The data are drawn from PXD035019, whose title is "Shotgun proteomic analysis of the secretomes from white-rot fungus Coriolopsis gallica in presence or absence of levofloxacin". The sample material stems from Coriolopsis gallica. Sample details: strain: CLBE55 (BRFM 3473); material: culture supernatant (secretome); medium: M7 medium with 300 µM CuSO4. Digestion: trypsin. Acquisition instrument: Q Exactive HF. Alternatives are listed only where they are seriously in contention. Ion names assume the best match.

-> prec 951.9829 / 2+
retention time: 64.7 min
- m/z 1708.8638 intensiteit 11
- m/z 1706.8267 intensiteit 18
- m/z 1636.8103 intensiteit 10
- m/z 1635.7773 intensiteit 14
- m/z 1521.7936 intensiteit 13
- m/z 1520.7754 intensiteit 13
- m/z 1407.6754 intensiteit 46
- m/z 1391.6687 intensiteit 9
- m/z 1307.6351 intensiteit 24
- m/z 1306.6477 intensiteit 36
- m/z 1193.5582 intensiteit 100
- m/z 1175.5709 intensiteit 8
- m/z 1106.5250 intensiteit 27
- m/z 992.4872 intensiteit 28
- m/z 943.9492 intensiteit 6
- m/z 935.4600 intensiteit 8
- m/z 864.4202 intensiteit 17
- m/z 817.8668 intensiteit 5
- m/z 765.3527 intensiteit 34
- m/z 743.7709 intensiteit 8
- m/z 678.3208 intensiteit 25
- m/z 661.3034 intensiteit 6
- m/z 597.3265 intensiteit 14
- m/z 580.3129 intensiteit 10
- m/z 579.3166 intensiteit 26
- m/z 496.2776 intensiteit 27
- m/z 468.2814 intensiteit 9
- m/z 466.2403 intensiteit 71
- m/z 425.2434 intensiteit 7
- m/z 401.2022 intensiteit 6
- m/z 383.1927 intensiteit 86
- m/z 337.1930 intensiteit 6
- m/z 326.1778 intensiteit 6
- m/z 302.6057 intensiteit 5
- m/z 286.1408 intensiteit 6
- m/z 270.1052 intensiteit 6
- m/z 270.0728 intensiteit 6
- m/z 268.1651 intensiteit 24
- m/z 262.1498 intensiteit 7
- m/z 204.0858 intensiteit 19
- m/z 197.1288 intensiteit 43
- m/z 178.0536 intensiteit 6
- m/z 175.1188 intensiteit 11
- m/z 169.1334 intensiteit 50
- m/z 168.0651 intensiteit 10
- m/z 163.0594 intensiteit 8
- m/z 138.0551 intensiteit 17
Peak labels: y1 = 175.1188, y2 = 262.1498, y4 = 466.2403, y6 = 678.3208, y7 = 765.3527, y8 = 864.4202, y9 = 935.4600, y10 = 992.4872, y11 = 1106.5250, y12 = 1193.5582, y13 = 1306.6477, y14 = 1407.6754, y15 = 1520.7754, y16 = 1635.7773, y17 = 1706.8267, b2 = 197.1288, b3 = 268.1651, b4 = 383.1927, b5 = 496.2776, b6 = 597.3265, y6-NH3 = 661.3034, b6-H2O = 579.3166, a2 = 169.1334, a5 = 468.2814, int. PDG = 270.1052, int. VAD = 286.1408, int. ADLT = 401.2022, b6-H2O 13C = 580.3129, y13 13C = 1307.6351, y15 13C = 1521.7936
Candidate: PVADLTISNGAVSPDGFSR [very high, 99%]
Calculated monoisotopic mass: 1901.9483 Da
Error: +1.5 ppm
Backbone bonds with an ion: 15 of 18
Precursor neutral mass: 1901.951 Da
Specificity: one end was not made by the enzyme
Order taken from the database: P1-V2, P14-D15, G16-F17